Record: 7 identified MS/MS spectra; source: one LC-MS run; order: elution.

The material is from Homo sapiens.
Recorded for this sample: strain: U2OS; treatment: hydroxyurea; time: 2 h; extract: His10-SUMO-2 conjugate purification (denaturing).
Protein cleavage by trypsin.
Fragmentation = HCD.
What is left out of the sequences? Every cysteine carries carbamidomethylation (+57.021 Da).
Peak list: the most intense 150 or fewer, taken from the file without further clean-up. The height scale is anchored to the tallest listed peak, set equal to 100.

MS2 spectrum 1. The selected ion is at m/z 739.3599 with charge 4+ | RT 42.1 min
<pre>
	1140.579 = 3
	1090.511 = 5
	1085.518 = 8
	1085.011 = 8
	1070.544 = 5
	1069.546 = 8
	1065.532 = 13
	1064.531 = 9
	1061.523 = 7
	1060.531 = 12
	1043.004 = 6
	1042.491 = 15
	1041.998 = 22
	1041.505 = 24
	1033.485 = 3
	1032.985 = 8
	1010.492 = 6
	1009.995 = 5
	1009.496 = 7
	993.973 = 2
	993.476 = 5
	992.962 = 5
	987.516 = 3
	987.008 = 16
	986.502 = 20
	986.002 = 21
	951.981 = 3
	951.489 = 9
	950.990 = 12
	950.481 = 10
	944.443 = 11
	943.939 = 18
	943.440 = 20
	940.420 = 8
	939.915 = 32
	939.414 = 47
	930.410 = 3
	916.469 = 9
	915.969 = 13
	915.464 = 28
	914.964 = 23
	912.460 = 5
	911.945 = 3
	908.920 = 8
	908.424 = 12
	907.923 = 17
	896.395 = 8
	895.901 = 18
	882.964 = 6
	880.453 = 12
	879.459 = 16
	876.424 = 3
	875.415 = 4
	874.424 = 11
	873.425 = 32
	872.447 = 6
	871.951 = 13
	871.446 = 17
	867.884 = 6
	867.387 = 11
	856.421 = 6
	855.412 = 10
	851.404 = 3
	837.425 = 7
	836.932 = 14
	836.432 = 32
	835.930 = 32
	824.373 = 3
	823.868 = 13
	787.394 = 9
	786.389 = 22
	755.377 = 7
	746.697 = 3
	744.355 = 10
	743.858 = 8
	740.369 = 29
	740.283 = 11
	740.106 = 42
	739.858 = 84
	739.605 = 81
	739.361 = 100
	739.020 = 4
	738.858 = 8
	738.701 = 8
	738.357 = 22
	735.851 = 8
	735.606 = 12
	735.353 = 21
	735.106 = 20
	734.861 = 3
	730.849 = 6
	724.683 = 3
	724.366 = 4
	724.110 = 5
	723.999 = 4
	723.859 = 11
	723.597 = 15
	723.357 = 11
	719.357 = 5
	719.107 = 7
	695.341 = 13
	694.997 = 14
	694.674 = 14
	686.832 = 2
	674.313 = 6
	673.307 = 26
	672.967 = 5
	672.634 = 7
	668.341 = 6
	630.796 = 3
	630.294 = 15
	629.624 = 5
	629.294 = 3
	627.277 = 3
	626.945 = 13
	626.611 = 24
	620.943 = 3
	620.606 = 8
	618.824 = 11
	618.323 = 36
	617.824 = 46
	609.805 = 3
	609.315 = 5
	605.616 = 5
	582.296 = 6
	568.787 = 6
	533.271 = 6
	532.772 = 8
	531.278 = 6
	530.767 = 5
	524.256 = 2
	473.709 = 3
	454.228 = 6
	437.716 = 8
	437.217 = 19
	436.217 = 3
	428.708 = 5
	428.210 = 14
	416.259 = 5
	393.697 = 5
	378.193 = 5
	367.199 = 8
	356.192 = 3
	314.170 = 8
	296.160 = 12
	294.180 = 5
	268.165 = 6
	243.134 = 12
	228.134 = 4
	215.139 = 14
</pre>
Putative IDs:
- RLNECISPVANEM(ox)NHLPAHSHDLQR, 0.99
Calculated monoisotopic mass: 2953.4035 Da
Precursor mass error: +2.4 ppm
Share of listed intensity explained: 35%
Protein's organism: Homo sapiens
Stretches of unproven order: R1-C5, N11-L16, P17-H19, L23-R25
Fragment matches:
mz,ion
268.165,internal PVA
378.193,y6 2+
393.697,b6 2+
416.259,y3
428.210,b7-H2O 2+
428.708,b7-H2O 2+ iso1
437.217,b7 2+
437.716,b7 2+ iso1
530.767,y9 2+
531.278,y4
605.616,y15 3+
629.294,y16 3+
629.624,y16 3+ iso1
668.341,y5
673.307,b5
674.313,b5 iso1
694.674,y18 3+
723.357,precursor-CH4SO 4+
734.861,precursor-H2O 4+
735.106,precursor-NH3 4+
735.353,precursor-NH3 4+ iso1
735.606,precursor-NH3 4+ iso2
735.851,precursor-NH3 4+ iso3
739.361,precursor 4+
755.377,y6
786.389,b6
787.394,b6 iso1
855.412,b7-H2O
856.421,b7-H2O iso1
873.425,b7
874.424,b7 iso1
875.415,y7-NH3
876.424,y7-NH3 iso1
907.923,y15 2+
908.424,y15 2+ iso1
908.920,y15 2+ iso2
943.440,y16 2+
943.939,y16 2+ iso1
944.443,y16 2+ iso2
992.962,y17 2+
1009.496,y18-CH4SO 2+
1009.995,y18-CH4SO 2+ iso1
1010.492,y18-CH4SO 2+ iso2
1032.985,y18-NH3 2+
1033.485,y18-NH3 2+ iso1
1041.505,y18 2+
1041.998,y18 2+ iso1
1042.491,y18 2+ iso2
1060.531,y9
1069.546,b9
1070.544,b9 iso1
1085.011,y19 2+
1085.518,y19 2+ iso1
1140.579,b10

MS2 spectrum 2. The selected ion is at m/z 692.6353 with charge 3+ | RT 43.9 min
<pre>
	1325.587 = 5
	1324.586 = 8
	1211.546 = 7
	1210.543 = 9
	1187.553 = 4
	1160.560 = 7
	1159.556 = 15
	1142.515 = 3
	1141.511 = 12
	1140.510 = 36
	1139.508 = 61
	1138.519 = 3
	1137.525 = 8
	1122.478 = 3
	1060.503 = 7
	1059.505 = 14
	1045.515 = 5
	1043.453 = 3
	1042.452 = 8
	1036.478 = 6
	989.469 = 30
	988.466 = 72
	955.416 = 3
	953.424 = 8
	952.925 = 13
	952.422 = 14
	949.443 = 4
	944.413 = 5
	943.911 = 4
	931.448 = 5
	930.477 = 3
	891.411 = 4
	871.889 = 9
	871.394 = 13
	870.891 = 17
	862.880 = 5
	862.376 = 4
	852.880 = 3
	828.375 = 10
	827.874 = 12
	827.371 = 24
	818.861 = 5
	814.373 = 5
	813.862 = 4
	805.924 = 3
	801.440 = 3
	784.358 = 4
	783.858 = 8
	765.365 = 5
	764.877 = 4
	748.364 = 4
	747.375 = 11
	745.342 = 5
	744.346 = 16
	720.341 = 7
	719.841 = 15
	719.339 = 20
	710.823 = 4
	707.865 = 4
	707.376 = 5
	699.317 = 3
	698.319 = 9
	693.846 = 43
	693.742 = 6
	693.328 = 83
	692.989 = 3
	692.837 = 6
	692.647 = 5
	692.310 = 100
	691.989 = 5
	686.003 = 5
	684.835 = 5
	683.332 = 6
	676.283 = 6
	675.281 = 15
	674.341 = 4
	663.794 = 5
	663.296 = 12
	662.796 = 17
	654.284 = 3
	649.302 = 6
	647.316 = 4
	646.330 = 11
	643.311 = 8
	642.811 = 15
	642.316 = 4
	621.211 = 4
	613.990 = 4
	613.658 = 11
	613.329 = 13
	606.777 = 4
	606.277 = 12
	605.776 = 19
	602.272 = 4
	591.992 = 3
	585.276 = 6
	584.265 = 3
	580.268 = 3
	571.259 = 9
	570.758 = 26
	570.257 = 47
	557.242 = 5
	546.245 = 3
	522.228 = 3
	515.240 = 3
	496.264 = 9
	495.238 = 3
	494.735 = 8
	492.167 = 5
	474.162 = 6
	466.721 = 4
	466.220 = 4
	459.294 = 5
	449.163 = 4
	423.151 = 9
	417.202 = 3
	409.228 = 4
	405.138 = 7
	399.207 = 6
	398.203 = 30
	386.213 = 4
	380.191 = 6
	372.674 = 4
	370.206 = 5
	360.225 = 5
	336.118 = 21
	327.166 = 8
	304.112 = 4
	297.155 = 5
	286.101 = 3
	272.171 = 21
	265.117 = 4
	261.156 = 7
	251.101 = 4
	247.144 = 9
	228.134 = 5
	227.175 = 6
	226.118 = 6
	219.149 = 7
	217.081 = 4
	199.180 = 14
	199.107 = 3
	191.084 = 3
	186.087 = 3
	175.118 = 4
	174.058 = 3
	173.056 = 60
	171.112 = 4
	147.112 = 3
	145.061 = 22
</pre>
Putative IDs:
- (carb)-EYSSELNAPSQESDSHPR, 0.99
Calculated monoisotopic mass: 2074.8828 Da
Precursor mass error: +0.6 ppm
Share of listed intensity explained: 45%
Protein's organism: Homo sapiens
Stretches of unproven order: S13-D14
Fragment matches:
mz,ion
145.061,a1
173.056,b1
174.058,b1 iso1
175.118,y1
186.087,internal NA
217.081,internal SE
228.134,internal LN
251.101,internal YS
272.171,y2
286.101,internal SSE-H2O
304.112,internal SSE
336.118,b2
405.138,b3-H2O
409.228,y3
423.151,b3
492.167,b4-H2O
496.264,y4
570.257,y10 2+
570.758,y10 2+ iso1
571.259,y10 2+ iso2
605.776,y11 2+
606.277,y11 2+ iso1
606.777,y11 2+ iso2
621.211,b5-H2O
654.284,y12-NH3 2+
662.796,y12 2+
663.296,y12 2+ iso1
663.794,y12 2+ iso2
698.319,y6
699.317,y6 iso1
710.823,y13-NH3 2+
719.339,y13 2+
719.841,y13 2+ iso1
720.341,y13 2+ iso2
783.858,y14 2+
784.358,y14 2+ iso1
818.861,y15-NH3 2+
827.371,y7
828.375,y7 iso1
862.376,y16-NH3 2+
862.880,y16-NH3 2+ iso1
870.891,y16 2+
871.394,y16 2+ iso1
871.889,y16 2+ iso2
943.911,y17-NH3 2+
944.413,y17-NH3 2+ iso1
952.422,y17 2+
952.925,y17 2+ iso1
953.424,y17 2+ iso2
955.416,y8
1042.452,y9
1043.453,y9 iso1
1122.478,y10-NH3
1139.508,y10
1140.510,y10 iso1
1141.511,y10 iso2
1142.515,y10 iso3
1210.543,y11
1324.586,y12
1325.587,y12 iso1
Looks chimeric with: TPQAPFPTCPNR/2 at m/z 693.34, with b2 199.107, b3 327.166, y3 386.213, b4 398.203, y4 546.245, y6 744.346, y7 891.411, y8 988.466, y9 1059.505, y10 1187.553, b11 1211.546

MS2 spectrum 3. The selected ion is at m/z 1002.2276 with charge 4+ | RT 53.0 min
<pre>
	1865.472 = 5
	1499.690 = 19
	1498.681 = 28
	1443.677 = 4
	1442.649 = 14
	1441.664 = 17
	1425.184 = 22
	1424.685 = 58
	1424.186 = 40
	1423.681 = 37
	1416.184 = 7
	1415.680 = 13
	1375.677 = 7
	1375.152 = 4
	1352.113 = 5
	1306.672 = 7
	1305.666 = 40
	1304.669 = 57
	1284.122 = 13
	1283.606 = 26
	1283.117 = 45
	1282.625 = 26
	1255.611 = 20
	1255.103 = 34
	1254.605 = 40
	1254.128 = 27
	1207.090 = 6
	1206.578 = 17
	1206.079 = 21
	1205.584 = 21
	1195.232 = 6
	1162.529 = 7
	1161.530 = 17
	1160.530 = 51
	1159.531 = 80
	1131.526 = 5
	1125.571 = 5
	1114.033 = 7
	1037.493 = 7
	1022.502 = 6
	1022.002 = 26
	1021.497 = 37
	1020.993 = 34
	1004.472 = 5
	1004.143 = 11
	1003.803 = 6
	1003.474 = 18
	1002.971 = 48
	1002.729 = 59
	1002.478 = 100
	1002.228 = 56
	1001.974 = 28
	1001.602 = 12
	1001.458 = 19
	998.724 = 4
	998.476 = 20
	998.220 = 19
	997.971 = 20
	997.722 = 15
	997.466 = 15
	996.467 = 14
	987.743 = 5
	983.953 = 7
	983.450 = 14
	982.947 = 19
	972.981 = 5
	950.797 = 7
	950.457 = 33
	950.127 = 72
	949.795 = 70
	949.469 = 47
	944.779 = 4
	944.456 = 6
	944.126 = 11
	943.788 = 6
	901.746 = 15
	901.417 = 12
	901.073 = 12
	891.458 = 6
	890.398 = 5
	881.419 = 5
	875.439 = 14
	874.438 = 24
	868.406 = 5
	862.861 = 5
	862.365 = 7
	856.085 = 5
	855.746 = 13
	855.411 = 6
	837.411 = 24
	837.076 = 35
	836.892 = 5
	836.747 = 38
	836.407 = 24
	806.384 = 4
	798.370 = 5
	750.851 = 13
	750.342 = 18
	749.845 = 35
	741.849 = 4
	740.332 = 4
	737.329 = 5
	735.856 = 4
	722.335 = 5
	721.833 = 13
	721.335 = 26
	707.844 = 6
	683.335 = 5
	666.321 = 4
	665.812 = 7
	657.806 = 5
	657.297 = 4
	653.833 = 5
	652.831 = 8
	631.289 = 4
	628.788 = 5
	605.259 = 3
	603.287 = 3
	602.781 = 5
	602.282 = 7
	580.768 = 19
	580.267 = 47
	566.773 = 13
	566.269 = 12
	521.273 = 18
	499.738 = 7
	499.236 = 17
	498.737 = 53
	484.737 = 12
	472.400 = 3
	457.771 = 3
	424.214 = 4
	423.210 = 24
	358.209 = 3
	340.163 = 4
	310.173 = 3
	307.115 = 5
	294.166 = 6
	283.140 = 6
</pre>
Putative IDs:
- RHEPYGQQYPGQGPPSGQPPYGGHQPGLYPQQPNYK at M+1, 0.90
Calculated monoisotopic mass: 4003.8779 Da
Share of listed intensity explained: 78%
Protein's organism: Homo sapiens
Stretches of unproven order: R1-H2, P4-Y5, G6-Q7, P15-S16, G17-Q18, P19-Q25, P26-L28, P30-Q32, P33-N34, Y35-K36
Fragment matches:
mz,ion
283.140,internal PGQ
294.166,b2
310.173,y2
340.163,internal QPN
423.210,b3
424.214,b3 iso1
498.737,b8 2+
499.236,b8 2+ iso1
499.738,b8 2+ iso2
521.273,y4
580.267,b9 2+
580.768,b9 2+ iso1
628.788,b10 2+
652.831,y11 2+
657.297,b11 2+
683.335,b5
721.335,b12 2+
721.833,b12 2+ iso1
722.335,b12 2+ iso2
737.329,internal PYGQQY
749.845,b13 2+
750.342,b13 2+ iso1
798.370,b14 2+
836.407,y23 3+
836.747,y23 3+ iso1
837.076,y23 3+ iso2
837.411,y23 3+ iso3
855.411,y24 3+
855.746,y24 3+ iso1
856.085,y24 3+ iso2
868.406,b7
874.438,y7
875.439,y7 iso1
881.419,b16-H2O 2+
890.398,b16 2+
901.073,b25 3+
949.469,y27 3+
949.795,y27 3+ iso1
950.127,y27 3+ iso2
950.457,y27 3+ iso3
982.947,b18 2+
983.450,b18 2+ iso1
983.953,b18 2+ iso2
996.467,b8
997.466,precursor-H2O 4+
997.722,precursor-NH3 4+
997.971,precursor-NH3 4+ iso1
998.220,precursor-NH3 4+ iso2
998.476,precursor-NH3 4+ iso3
1001.974,precursor 4+
1002.228,precursor 4+ iso1
1002.478,precursor 4+ iso2
1002.729,precursor 4+ iso3
1020.993,y18 2+
1021.497,y18 2+ iso1
1022.002,y18 2+ iso2
1022.502,y18 2+ iso3
1037.493,y8
1131.526,a9
1159.531,b9
1160.530,b9 iso1
1161.530,b9 iso2
1162.529,b9 iso3
1205.584,y22 2+
1206.079,y22 2+ iso1
1206.578,y22 2+ iso2
1207.090,y22 2+ iso3
1254.128,y23 2+
1282.625,y24 2+
1283.117,y24 2+ iso1
1304.669,y11
1305.666,y11 iso1
1306.672,y11 iso2
1375.152,y26 2+
1415.680,y12-NH3
1423.681,y27 2+
1424.186,y27 2+ iso1
1424.685,y27 2+ iso2
1425.184,y27 2+ iso3
1441.664,b12
1498.681,b13
1499.690,b13 iso1

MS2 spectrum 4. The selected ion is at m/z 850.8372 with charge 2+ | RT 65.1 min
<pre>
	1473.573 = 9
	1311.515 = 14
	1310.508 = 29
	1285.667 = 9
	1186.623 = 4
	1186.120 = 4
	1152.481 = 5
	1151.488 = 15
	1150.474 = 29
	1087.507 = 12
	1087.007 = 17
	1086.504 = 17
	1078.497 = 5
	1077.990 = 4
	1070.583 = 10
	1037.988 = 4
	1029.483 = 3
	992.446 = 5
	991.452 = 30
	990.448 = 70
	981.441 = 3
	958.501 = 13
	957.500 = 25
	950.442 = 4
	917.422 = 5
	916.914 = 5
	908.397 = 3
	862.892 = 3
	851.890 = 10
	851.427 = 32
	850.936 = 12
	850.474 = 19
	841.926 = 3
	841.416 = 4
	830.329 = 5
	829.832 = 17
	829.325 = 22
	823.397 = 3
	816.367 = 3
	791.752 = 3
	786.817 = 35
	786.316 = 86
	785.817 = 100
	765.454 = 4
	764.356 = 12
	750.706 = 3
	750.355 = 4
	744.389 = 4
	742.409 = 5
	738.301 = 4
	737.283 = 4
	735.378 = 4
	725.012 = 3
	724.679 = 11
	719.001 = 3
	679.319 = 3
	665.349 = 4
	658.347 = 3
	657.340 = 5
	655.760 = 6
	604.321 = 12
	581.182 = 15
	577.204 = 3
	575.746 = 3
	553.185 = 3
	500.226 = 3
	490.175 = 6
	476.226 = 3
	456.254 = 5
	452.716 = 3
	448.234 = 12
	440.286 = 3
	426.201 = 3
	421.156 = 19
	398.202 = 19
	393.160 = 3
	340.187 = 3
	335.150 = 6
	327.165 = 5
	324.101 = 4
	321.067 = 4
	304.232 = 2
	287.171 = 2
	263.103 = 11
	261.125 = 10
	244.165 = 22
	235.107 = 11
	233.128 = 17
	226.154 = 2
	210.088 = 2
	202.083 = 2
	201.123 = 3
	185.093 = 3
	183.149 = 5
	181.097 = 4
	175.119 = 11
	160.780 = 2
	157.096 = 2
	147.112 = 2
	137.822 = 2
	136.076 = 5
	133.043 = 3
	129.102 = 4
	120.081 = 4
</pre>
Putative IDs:
- (carb)-SPYCCPECGVLCR, 0.99
Calculated monoisotopic mass: 1699.6575 Da
Precursor mass error: +1.4 ppm
Share of listed intensity explained: 54%
Protein's organism: Homo sapiens
Stretches of unproven order: P6-E7, G9-V10
Fragment matches:
mz,ion
129.102,internal GV-CO
133.043,Imm-C(cam)
136.076,Imm-Y
157.096,internal GV
175.119,y1
210.088,b2-H2O
233.128,internal PY-CO
261.125,internal PY
321.067,internal CC
324.101,internal YC
335.150,y2
421.156,internal PYC
448.234,y3
575.746,y9 2+
581.182,internal PYCC
604.321,y5
655.760,y10 2+
737.283,y11 2+
764.356,y6
785.817,y12 2+
786.316,y12 2+ iso1
786.817,y12 2+ iso2
990.448,y8
991.452,y8 iso1
992.446,y8 iso2
1150.474,y9
1151.488,y9 iso1
1152.481,y9 iso2
1310.508,y10
1311.515,y10 iso1
1473.573,y11

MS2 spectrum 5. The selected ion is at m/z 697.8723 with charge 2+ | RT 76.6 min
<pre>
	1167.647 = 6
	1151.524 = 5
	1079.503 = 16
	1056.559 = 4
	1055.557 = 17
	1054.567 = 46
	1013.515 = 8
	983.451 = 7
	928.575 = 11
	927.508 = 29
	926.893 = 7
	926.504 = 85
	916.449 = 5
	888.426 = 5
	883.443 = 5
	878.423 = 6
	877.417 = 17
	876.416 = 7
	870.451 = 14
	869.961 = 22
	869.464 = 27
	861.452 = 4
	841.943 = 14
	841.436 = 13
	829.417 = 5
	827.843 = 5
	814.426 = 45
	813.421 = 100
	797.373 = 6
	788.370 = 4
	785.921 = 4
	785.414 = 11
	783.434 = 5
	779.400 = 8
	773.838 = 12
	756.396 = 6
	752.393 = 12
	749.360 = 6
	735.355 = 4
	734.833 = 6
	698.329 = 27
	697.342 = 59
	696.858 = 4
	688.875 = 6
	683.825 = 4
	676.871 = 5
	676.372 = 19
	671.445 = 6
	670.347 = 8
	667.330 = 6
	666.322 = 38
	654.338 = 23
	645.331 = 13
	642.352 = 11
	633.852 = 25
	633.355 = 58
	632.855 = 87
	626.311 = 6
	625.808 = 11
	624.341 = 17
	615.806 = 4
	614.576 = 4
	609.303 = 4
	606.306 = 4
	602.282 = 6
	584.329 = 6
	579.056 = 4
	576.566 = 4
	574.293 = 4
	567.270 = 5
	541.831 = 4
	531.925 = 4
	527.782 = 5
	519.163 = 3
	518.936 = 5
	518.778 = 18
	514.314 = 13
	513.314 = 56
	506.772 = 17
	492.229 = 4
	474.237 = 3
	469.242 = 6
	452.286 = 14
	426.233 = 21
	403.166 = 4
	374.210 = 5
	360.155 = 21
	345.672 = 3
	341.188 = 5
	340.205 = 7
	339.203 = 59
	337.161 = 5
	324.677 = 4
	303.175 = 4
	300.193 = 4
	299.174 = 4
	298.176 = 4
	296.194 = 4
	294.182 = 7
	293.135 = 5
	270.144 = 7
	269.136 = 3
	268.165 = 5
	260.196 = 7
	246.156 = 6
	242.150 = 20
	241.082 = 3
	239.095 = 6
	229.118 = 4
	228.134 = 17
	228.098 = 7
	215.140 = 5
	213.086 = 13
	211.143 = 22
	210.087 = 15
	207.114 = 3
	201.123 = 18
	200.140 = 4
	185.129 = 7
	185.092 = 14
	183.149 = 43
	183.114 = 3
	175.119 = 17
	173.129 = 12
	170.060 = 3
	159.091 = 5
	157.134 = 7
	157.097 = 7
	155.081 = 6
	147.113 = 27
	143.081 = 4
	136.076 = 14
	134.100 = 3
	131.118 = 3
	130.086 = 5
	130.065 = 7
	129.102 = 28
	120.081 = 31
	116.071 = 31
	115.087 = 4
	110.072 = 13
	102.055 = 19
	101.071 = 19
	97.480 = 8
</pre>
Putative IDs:
- (carb)-SPLQLGNEPLQR, 0.99
Calculated monoisotopic mass: 1393.7314 Da
Precursor mass error: -1.0 ppm
Share of listed intensity explained: 41%
Protein's organism: Homo sapiens
Stretches of unproven order: P9-L10
Fragment matches:
mz,ion
101.071,Imm-Q
102.055,Imm-E
175.119,y1
210.087,b2-H2O
228.098,b2
303.175,y2
339.203,internal PLQ
340.205,internal PLQ iso1
341.188,b3
452.286,internal PLQL
469.242,b4
513.314,y4
514.314,y4 iso1
518.778,y9-H2O 2+
527.782,y9 2+
584.329,y10 2+
624.341,y5-H2O
632.855,y11 2+
633.355,y11 2+ iso1
633.852,y11 2+ iso2
642.352,y5
688.875,precursor-H2O 2+
756.396,y6
813.421,y7
814.426,y7 iso1
926.504,y8
927.508,y8 iso1
1054.567,y9
1167.647,y10

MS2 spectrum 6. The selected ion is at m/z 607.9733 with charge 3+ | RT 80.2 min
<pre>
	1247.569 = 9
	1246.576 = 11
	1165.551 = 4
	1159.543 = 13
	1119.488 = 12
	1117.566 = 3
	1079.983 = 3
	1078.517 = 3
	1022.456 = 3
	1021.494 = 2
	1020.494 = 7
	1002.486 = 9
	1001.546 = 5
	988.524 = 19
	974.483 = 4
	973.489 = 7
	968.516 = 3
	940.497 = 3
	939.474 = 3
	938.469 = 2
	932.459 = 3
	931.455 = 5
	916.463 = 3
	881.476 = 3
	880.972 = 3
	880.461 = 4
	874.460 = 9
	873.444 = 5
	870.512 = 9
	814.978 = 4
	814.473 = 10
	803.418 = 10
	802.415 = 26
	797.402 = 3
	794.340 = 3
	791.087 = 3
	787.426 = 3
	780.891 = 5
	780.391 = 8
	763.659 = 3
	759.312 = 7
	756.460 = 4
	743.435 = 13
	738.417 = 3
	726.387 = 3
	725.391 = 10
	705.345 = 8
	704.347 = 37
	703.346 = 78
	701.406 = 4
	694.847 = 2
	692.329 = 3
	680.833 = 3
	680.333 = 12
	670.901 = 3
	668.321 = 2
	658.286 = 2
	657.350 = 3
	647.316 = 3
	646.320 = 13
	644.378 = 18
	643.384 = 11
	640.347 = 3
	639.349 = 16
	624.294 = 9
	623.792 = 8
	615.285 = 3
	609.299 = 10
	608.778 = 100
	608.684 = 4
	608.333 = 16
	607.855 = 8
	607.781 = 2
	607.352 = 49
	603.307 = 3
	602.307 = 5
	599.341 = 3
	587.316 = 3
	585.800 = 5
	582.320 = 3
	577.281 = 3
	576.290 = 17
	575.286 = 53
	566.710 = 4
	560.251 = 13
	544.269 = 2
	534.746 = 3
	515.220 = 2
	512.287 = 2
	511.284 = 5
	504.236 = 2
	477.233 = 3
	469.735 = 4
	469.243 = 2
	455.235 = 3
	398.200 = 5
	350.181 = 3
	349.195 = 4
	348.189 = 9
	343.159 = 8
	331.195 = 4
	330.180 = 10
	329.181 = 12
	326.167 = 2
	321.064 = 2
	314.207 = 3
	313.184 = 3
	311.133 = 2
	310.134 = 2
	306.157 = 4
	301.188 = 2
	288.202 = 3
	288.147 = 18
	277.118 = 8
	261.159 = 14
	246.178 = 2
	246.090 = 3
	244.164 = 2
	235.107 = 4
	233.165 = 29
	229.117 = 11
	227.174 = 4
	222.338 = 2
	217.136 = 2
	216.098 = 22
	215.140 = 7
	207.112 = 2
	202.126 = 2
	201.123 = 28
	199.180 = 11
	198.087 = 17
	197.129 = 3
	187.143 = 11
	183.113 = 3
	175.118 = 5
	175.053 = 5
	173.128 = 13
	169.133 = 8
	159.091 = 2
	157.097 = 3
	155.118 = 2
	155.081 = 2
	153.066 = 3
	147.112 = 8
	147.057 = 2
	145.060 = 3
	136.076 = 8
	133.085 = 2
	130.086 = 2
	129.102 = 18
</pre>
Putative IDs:
- GSALSQLSFEVGAPM(ox)SPK, 0.99
Calculated monoisotopic mass: 1820.8979 Da
Precursor mass error: +0.1 ppm
Share of listed intensity explained: 39%
Protein's organism: Homo sapiens
Stretches of unproven order: G1-S2, S5-Q6, P14-M15
Fragment matches:
mz,ion
129.102,y1-H2O
130.086,y1-NH3
145.060,b2
147.112,y1
157.097,y3-H2O 2+
198.087,b3-H2O
216.098,b3
244.164,y2
288.147,y5 2+
301.188,a4
313.184,y3-H2O
329.181,b4
330.180,internal LSF-H2O
331.195,y3
348.189,internal LSF
349.195,internal LSF iso1
398.200,b5-H2O
477.233,internal LSFE
511.284,y5-CH4SO
512.287,y5-CH4SO iso1
544.269,b6
575.286,y5
576.290,y5 iso1
582.320,y6-CH4SO
602.307,precursor-NH3 3+
639.349,b7-H2O
640.347,b7-H2O iso1
646.320,y6
657.350,b7
694.847,y13-H2O 2+
703.346,y7
704.347,y7 iso1
705.345,y7 iso2
738.417,y8-CH4SO
802.415,y8
803.418,y8 iso1
873.444,b9-H2O
931.455,y9
932.459,y9 iso1
1002.486,b10-H2O
1020.494,b10
1021.494,b10 iso1
1078.517,y10
1159.543,b12-NH3
1165.551,y11

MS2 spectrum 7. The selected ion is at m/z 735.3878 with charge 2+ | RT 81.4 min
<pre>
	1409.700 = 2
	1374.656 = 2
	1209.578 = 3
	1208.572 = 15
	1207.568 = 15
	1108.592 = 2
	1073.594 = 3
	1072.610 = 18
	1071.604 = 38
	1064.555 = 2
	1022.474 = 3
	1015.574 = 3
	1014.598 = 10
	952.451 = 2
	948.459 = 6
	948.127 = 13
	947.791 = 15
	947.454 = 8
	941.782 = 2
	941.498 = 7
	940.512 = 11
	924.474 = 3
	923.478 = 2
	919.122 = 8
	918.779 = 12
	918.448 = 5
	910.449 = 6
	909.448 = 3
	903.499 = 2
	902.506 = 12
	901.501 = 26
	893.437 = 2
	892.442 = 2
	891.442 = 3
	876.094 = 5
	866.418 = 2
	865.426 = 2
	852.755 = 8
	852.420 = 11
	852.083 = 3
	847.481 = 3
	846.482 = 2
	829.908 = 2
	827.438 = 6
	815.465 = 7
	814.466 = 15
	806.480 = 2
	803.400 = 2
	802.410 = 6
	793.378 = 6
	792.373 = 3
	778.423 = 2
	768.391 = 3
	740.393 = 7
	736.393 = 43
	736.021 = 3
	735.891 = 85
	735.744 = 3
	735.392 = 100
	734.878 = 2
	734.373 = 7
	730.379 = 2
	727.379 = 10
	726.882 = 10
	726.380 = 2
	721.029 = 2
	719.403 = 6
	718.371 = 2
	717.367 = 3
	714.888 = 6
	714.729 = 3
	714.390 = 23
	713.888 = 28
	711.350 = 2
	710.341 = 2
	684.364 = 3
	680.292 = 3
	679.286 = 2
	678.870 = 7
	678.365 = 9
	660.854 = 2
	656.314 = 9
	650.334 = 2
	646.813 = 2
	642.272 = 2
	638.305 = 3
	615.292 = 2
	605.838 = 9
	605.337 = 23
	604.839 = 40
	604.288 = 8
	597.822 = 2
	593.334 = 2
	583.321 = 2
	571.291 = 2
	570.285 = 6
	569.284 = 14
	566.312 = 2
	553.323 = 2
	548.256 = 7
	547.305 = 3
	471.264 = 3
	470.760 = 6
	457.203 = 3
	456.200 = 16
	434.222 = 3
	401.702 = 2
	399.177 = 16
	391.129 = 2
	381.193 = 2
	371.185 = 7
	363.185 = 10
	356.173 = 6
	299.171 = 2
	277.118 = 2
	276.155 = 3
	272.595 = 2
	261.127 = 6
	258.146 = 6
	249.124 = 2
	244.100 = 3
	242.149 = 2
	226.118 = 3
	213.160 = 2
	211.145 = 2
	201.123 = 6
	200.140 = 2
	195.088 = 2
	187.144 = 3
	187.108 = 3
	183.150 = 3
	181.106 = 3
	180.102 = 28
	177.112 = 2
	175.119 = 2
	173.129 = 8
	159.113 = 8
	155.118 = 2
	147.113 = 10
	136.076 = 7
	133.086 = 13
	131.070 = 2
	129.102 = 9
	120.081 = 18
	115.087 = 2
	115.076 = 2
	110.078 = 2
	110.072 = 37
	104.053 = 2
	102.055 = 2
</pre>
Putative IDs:
- (carb)-AFHGISPGLLASEK, 0.99
Calculated monoisotopic mass: 1468.7674 Da
Precursor mass error: -4.3 ppm
Share of listed intensity explained: 57%
Protein's organism: Homo sapiens
Stretches of unproven order: P7-L9
Fragment matches:
mz,ion
102.055,Imm-E
110.072,Imm-H
120.081,Imm-F
129.102,y1-H2O
147.113,y1
173.129,internal IS-CO
195.088,internal HG
201.123,internal IS
258.146,y2-H2O
276.155,y2
363.185,y3
371.185,a3
399.177,b3
434.222,y4
456.200,b4
457.203,b4 iso1
547.305,y5
569.284,b5
570.285,b5 iso1
571.291,b5 iso2
597.822,b12 2+
604.839,y12 2+
605.337,y12 2+ iso1
605.838,y12 2+ iso2
638.305,b6-H2O
656.314,b6
678.365,y13 2+
678.870,y13 2+ iso1
726.380,precursor-H2O 2+
726.882,precursor-NH3 2+
727.379,precursor-NH3 2+ iso1
735.392,precursor 2+
735.891,precursor 2+ iso1
736.393,precursor 2+ iso2
792.373,b8-H2O
814.466,y8
815.465,y8 iso1
901.501,y9
902.506,y9 iso1
923.478,b9
1014.598,y10
1071.604,y11
1072.610,y11 iso1